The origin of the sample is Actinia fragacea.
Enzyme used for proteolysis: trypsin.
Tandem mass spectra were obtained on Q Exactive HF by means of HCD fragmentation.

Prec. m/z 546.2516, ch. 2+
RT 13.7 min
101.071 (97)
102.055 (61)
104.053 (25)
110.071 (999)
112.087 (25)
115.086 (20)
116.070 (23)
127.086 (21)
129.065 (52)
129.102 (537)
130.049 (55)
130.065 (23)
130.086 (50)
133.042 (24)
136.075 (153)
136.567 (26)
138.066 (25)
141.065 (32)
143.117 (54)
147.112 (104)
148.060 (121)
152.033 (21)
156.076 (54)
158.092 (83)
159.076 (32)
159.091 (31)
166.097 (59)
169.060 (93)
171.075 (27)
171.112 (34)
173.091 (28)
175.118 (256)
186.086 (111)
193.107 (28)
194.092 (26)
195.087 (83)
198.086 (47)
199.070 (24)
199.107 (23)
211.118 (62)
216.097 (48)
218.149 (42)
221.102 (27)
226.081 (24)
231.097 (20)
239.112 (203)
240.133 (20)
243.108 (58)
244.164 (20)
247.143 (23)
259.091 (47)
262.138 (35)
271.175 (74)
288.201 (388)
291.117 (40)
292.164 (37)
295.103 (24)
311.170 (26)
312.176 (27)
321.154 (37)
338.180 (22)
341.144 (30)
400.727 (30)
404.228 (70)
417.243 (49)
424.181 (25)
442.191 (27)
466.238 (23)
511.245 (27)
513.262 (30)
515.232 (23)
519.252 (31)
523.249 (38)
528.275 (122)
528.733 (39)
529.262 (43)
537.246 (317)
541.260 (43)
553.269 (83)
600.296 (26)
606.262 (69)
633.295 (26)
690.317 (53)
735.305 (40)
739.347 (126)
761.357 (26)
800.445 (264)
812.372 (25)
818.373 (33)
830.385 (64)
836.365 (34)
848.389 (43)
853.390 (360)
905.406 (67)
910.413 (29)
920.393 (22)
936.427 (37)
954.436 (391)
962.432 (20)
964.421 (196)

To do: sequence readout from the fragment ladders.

The 2+ precursor at m/z 546.2516 corresponds to a neutral mass of 1090.489 Da.

y-ion ladder, read starting at the C-terminus, from H2O plus a proton (19.018):
y1 175.118: +156.100 = R
y2 338.180: +163.062 = Y
y3 466.238: +128.058 = Q
y4 553.269: +87.031 = S
y5 739.347: +186.078 = W
y6 853.390: +114.043 = N
y7 954.436: +101.046 = T
Step from the last y ion to MH+: 137.06 = H

The peptide matched here is HTNWSQYR; its mass is calculated as 1090.494 Da.

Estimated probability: 99%
Marked peaks: 110.07 = imm. H, 954.44 = y(7), 853.39 = y(6), 537.25 = precursor-H2O++, 175.12 = y(1), 239.11 = b(2), 136.08 = imm. Y, 739.35 = y(5), 101.07 = imm. Q, 158.09 = y(1)-NH3, 553.27 = y(4), 211.12 = a(2), 216.10 = TN internal, 198.09 = TN-H2O internal, 936.43 = y(7)-H2O, 321.15 = y(2)-NH3, 836.37 = y(6)-NH3, 159.09 = imm. W, 221.10 = b(2)-H2O, 112.09 = imm. R-NH3, 466.24 = y(3), 338.18 = y(2)